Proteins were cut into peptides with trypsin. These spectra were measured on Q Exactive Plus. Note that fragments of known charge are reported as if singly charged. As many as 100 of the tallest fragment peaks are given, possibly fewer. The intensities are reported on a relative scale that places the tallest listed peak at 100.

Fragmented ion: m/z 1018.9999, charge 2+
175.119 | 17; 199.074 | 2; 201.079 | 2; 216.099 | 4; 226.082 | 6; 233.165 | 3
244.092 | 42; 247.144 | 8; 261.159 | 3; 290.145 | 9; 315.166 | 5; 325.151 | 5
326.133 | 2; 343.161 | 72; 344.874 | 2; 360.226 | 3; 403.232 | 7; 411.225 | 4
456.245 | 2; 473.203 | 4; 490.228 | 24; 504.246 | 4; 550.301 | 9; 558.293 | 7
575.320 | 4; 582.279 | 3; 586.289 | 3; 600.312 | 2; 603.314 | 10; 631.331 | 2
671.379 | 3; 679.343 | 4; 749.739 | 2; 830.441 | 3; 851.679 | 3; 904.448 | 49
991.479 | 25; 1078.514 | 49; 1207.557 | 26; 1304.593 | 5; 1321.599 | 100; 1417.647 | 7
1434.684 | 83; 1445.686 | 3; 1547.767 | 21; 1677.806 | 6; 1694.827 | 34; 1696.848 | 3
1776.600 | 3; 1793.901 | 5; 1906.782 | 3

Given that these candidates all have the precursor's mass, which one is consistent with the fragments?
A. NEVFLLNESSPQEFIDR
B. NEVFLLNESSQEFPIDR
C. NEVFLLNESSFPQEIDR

A, NEVFLLNESSPQEFIDR. b and y ions matched in the spectrum: 19 for A, 17 for B and 17 for C.

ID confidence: very high
Peak assignments: 1321.599 y11, 1434.684 y12, 343.161 b3, 904.448 y7, 1078.514 y9, 244.092 b2, 1694.827 y14, 1207.557 y10, 991.479 y8, 490.228 b4, 1547.767 y13, 175.119 y1, 603.314 b5, 550.301 y4, 290.145 y2, 247.144 internal VF, 403.232 y3, 1417.647 y12-NH3, 226.082 b2-H2O, 1677.806 y14-NH3, 315.166 a3, 1793.901 y15, 325.151 b3-H2O, 575.320 a5, 216.099 a2, 679.343 y5, 473.203 b4-NH3, 233.165 internal FL-CO, 586.289 b5-NH3, 360.226 internal VFL, 261.159 internal FL, 830.441 b7, 326.133 b3-NH3